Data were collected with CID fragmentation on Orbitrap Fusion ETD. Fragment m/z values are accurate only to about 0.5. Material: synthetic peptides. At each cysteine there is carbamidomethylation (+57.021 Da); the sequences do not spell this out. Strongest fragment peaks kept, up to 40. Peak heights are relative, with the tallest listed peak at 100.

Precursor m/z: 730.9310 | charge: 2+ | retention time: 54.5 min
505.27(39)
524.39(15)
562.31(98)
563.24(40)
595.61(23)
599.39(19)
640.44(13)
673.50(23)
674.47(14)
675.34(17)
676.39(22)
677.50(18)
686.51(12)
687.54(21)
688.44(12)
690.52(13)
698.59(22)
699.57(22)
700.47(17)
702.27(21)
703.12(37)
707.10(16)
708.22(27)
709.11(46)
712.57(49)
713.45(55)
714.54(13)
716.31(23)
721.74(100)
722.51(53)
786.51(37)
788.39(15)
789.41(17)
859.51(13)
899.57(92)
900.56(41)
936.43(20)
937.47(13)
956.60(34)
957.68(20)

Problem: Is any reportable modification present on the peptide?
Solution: No, none to report.

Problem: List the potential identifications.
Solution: LIVYLALLGSENR (99%)

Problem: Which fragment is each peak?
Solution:
  505.27 y4
  562.31 y5
  563.24 y5 13C
  673.50 b6
  675.34 y6
  721.74 parent-H2O(2+)
  786.51 b7
  788.39 y7
  859.51 y8
  899.57 b8
  900.56 b8 13C
  956.60 b9
  957.68 b9 13C

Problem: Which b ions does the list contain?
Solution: b6, b7, b8 and b9.

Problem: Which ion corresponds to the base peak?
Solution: The ion parent-H2O(2+) gives the peak at m/z 721.74; it corresponds to the whole peptide after loss of water.

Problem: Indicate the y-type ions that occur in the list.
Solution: y4, y5, y6, y7 and y8.